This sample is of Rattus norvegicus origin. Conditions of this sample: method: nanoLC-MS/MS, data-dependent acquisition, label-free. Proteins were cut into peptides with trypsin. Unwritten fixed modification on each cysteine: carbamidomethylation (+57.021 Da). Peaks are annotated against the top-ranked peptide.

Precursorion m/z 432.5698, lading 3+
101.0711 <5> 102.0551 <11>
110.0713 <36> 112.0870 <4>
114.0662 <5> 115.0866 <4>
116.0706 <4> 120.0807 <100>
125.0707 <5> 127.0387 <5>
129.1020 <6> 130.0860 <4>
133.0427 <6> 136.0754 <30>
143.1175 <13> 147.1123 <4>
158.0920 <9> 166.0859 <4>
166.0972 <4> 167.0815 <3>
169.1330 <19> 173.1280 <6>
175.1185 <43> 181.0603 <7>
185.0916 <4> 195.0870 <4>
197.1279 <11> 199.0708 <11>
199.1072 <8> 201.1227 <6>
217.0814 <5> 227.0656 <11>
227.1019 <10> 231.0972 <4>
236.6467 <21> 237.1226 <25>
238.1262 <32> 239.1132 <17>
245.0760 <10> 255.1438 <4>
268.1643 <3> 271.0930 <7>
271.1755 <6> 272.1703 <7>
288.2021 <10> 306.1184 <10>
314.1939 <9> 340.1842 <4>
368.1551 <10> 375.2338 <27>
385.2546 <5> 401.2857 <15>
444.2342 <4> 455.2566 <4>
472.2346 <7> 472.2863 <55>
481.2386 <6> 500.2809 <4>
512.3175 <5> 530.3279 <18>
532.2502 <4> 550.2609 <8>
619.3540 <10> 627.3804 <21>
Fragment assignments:
m/z 102.0551: imm E
m/z 110.0713: imm H
m/z 112.0870: imm R-NH3
m/z 158.0920: y_1-NH3+
m/z 175.1185: y_1+
m/z 239.1132: b_2+
m/z 271.1755: y_2-NH3+
m/z 288.2021: y_2+
m/z 314.1939: y_5++
m/z 340.1842: internal-PEL
m/z 368.1551: b_3+
m/z 401.2857: y_3+
m/z 481.2386: b_4+
m/z 512.3175: y_4-H2O+
m/z 530.3279: y_4+
m/z 550.2609: b_5-H2O+
m/z 627.3804: y_5+
What it could be:
  HTELSTPELLR (confidence 0.99)
Matched intensity: 30%; From protein: Afamin (Afm, P36953); Location: 362-372; Taxon: Rattus norvegicus; Neutral mass: 1294.688 Da; Residues whose order the peaks leave open: H1-T2, S5-T6